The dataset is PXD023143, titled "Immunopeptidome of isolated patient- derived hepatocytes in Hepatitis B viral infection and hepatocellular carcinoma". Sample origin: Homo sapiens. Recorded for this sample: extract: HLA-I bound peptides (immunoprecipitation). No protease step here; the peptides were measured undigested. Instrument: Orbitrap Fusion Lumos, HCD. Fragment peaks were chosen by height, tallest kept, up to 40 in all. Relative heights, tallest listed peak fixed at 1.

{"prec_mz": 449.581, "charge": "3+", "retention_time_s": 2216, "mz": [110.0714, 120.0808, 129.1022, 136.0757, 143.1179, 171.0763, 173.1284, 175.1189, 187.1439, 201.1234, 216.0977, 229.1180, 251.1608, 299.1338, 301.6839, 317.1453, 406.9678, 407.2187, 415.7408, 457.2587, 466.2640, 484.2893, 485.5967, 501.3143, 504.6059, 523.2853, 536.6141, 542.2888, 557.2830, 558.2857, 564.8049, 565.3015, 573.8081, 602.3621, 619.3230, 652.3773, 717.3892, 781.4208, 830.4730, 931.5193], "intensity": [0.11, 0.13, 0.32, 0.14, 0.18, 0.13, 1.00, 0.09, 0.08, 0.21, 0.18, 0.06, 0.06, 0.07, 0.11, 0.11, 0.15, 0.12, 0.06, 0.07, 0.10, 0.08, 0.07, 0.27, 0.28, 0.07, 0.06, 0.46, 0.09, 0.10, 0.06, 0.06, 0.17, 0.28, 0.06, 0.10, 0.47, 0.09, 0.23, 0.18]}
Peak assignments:
175.1189: y1+
501.3143: y4+
251.1608: y4++
602.3621: y5+
301.6839: y5++
717.3892: y6+
830.4730: y7+
415.7408: y7++
931.5193: y8+
466.2640: y8++
523.2853: y9++
573.8081: y10++
201.1234: b2+
484.2893: y4-NH3+
457.2587: y8-H2O++
564.8049: y10-H2O++
565.3015: y10-NH3++
173.1284: a2+
216.0977: internal TN
229.1180: internal LD
299.1338: internal TNT-H2O
317.1453: internal TNT
Candidate: SLTNTLDTPTKR
Confidence in the match: 99%
Elemental formula: C56H99N17O21
Bond coverage: 8 of 11
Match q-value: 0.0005
Order not fixed by the main ion series: S1-L2, P9-K11